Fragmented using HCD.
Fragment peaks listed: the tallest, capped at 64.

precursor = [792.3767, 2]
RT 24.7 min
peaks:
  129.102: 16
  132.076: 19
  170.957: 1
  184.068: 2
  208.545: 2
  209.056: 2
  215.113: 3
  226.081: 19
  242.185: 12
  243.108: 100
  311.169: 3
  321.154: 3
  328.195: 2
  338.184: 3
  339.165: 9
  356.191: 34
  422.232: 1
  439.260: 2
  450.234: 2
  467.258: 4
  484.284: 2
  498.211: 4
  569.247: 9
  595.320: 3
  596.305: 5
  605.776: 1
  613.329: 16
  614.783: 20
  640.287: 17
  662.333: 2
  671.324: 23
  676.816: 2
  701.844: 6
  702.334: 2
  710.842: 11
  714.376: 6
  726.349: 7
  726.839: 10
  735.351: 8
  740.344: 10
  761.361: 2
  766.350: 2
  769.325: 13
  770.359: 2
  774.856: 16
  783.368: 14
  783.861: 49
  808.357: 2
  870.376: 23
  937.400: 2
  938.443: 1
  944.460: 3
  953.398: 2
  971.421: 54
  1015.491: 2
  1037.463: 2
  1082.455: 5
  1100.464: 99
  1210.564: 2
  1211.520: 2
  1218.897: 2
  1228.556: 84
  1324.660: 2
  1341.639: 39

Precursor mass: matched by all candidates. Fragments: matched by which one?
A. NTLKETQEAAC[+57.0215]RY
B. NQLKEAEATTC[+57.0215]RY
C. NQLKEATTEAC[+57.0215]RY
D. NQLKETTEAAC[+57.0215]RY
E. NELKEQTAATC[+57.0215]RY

Option D, NQLKETTEAAC[+57.0215]RY.

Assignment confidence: very high
Ion assignments:
- a(2), 215.113
- b(2)-NH3, 226.081
- internal-LK, 242.185
- b(2), 243.108
- y(2)-NH3, 321.154
- a(3), 328.195
- y(2), 338.184
- b(3)-NH3, 339.165
- b(3), 356.191
- b(4)-NH3, 467.258
- b(4), 484.284
- y(3), 498.211
- y(4), 569.247
- b(5)-H2O, 595.320
- b(5)-NH3, 596.305
- y(10)-H2O^2, 605.776
- b(5), 613.329
- y(10)^2, 614.783
- y(5), 640.287
- y(11)^2, 671.324
- b(12)^2, 701.844
- b(6), 714.376
- y(12)-H2O^2, 726.349
- y(12)-NH3^2, 726.839
- y(12)^2, 735.351
- y(6), 769.325
- precursor-H2O^2, 783.368
- precursor-NH3^2, 783.861
- y(7), 870.376
- b(8), 944.460
- y(8), 971.421
- b(9), 1015.491
- y(9)-H2O, 1082.455
- y(9), 1100.464
- y(10)-NH3, 1211.520
- y(10), 1228.556
- y(11), 1341.639